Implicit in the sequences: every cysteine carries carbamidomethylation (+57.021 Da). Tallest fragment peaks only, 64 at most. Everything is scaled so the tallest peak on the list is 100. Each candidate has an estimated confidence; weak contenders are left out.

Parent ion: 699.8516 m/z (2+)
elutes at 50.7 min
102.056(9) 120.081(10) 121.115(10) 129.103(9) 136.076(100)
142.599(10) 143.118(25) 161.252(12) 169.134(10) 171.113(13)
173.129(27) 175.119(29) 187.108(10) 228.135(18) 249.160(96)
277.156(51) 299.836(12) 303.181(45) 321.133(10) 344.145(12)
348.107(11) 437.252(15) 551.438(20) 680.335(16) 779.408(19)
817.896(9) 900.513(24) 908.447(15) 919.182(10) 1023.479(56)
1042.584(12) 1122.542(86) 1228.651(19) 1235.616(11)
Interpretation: YIVN[+0.9840]EVQDVYR (99%)
Source protein: DNA-directed RNA polymerase subunit beta' (rpoC, P0A8T8)
Precursor neutral mass: 1397.689 Da
Stretches of unproven order: Q7-D8, V9-Y10
Labelled peaks: 102.056 is imm E | 136.076 is imm Y | 175.119 is y1 | 228.135 is internal-VQ | 249.160 is a2 | 277.156 is b2 | 344.145 is internal-VN[+0.9840]E | 437.252 is y3 | 680.335 is y5 | 779.408 is y6 | 908.447 is y7 | 1023.479 is y8 | 1122.542 is y9 | 1235.616 is y10

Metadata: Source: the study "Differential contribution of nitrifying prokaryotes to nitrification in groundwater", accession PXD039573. The sample under study is from Escherichia coli. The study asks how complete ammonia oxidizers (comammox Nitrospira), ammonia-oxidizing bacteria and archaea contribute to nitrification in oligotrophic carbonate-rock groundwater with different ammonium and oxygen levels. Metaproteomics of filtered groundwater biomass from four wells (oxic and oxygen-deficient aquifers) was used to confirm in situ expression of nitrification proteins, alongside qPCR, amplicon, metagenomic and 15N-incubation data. Conditions of this sample: material: groundwater filter biomass (0.2 µm); setting: karstic carbonate rock aquifer groundwater; extract: phenol-chloroform protein extract, in-gel tryptic digest. Proteins were subjected to digestion with trypsin. Instrument = Q Exactive HF; fragmentation = HCD.